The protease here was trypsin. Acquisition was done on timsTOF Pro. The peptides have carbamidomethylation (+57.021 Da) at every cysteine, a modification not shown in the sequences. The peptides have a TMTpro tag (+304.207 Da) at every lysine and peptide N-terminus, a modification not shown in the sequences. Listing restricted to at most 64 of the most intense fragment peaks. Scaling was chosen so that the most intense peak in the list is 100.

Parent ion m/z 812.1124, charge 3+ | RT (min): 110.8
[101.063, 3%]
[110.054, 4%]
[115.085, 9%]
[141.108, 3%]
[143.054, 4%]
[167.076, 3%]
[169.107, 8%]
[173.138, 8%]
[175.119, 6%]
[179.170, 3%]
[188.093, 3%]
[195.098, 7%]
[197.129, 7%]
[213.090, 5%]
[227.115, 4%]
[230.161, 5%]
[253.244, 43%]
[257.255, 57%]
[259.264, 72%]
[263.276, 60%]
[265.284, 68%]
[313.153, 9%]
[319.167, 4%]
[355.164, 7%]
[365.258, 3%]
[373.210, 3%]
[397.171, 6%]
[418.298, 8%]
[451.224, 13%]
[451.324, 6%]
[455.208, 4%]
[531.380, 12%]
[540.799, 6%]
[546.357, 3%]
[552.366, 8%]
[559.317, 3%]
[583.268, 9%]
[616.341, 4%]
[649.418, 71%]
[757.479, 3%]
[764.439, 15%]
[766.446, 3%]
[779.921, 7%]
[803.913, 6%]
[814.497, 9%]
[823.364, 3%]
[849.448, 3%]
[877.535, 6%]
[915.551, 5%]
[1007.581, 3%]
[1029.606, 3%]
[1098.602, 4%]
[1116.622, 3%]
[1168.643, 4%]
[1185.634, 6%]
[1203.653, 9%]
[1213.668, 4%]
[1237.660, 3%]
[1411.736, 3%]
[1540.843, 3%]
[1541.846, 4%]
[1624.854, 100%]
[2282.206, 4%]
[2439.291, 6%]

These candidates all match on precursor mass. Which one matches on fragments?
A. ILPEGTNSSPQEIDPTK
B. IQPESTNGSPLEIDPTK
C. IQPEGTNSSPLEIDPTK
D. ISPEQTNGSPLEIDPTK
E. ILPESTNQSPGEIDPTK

A. b and y ions with a match: 14 for A, 7 for B, 7 for C, 6 for D and 8 for E.

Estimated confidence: confident
Ion assignments: 649.418 y3; 764.439 y4; 531.380 b2; 583.268 internal-PQEID; 1203.653 b9; 814.497 b5; 313.153 internal-SPQ; 418.298 b1; 552.366 y2; 877.535 y5; 451.324 y1; 1185.634 b9-H2O; 915.551 b6; 1098.602 b8-H2O; 616.341 y8^2; 1213.668 y8-H2O; 757.479 b4; 1116.622 b8; 559.317 y7-NH3^2; 1411.736 b11-NH3; 1029.606 b7